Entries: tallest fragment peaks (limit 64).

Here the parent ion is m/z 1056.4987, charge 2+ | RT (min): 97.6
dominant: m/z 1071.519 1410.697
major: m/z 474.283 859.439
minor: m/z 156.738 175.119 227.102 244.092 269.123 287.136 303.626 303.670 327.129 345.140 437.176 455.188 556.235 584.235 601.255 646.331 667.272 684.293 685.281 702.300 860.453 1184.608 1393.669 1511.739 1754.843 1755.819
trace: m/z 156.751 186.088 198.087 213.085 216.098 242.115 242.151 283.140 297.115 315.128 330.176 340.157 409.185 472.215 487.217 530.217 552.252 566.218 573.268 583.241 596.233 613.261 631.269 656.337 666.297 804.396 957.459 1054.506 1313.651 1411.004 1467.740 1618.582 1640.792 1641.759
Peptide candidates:
  AAGSANETPEIPDNVGDWLR (99%)
Chemical formula: C90H138N26O33; Monoisotopic mass: 2110.9920 Da; Matched intensity: 78%; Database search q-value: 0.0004; Precursor neutral mass: 2110.983 Da
Ions assigned: 175.119: y1, 186.088: AN internal, 198.087: AGS-H2O internal, 213.085: PD internal, 216.098: AGS internal, 227.102: PE internal, 244.092: NE internal, 269.123: b4-H2O, 287.136: b4, 315.128: ANE internal, 327.129: PDN internal, 340.157: b5-H2O, 345.140: NET internal, 455.188: b6-NH3, 472.215: b6, 474.283: y3, 583.241: b7-H2O, 584.235: b7-NH3, 601.255: b7, 646.331: y5, 684.293: b8-H2O, 685.281: b8-NH3, 702.300: b8, 859.439: y7, 957.459: y8-NH3, 1054.506: y9-NH3, 1071.519: y9, 1184.608: y10, 1313.651: y11, 1393.669: y12-NH3, 1410.697: y12, 1511.739: y13, 1640.792: y14, 1754.843: y15

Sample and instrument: Species listed for the study: Caenorhabditis elegans and Homo sapiens. Peptides were generated by digestion with trypsin. These are HCD spectra acquired on Q Exactive HF.